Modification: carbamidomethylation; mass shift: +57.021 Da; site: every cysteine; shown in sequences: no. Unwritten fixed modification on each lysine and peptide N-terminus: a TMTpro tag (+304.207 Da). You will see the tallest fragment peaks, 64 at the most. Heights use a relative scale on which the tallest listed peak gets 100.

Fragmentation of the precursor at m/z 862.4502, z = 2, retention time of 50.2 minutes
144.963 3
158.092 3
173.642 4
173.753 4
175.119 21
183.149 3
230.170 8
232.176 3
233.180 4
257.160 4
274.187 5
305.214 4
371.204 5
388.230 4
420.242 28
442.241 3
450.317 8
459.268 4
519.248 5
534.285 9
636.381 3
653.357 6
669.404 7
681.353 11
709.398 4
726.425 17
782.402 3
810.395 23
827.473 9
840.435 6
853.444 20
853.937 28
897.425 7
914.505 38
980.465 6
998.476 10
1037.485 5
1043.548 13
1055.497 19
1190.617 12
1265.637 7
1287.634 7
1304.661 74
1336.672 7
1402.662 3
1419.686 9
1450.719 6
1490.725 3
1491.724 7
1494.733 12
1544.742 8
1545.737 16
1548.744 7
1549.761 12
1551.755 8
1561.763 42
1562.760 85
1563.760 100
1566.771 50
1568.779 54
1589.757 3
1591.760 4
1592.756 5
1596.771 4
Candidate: DNFESTGPLANVR, very high, 99%
Monoisotopic mass: 1722.8862 Da
Bonds covered: 11 of 12
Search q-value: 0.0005
Source protein: Nitric oxide synthase 1 (Nos1, Q9Z0J4)
Protein positions: 866-878
Protein's organism: Mus musculus
Precursor neutral mass: 1722.886 Da
Fragment matches: 158.092 = y1-NH3; 175.119 = y1; 257.160 = y2-NH3; 274.187 = y2; 305.214 = tag ion; 371.204 = y3-NH3; 388.230 = y3; 420.242 = b1; 442.241 = y4-NH3; 459.268 = y4; 534.285 = b2; 653.357 = a3; 669.404 = y6; 681.353 = b3; 709.398 = y7-NH3; 726.425 = y7; 782.402 = a4; 810.395 = b4; 827.473 = y8; 853.444 = prec-H2O 2+; 853.937 = prec-NH3 2+; 897.425 = b5; 914.505 = y9; 980.465 = b6-H2O; 998.476 = b6; 1037.485 = b7-H2O; 1043.548 = y10; 1055.497 = b7; 1190.617 = y11; 1265.637 = b9; 1287.634 = y12-NH3; 1304.661 = y12; 1336.672 = b10; 1450.719 = b11

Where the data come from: organism=Mus musculus. Proteins were cut into peptides with trypsin. Fragmentation was done with HCD.